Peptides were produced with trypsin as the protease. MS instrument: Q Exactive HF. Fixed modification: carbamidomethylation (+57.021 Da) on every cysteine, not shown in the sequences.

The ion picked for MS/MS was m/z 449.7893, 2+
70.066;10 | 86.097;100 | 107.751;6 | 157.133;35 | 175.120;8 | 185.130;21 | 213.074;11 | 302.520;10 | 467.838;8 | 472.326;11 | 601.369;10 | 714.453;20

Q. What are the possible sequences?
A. LALEALLR (confidence 99%)

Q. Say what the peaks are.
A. 175.120 -> y1, 472.326 -> y4, 601.369 -> y5, 714.453 -> y6, 185.130 -> b2, 157.133 -> a2, 86.097 -> imm(L/I)

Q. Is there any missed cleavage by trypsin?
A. None.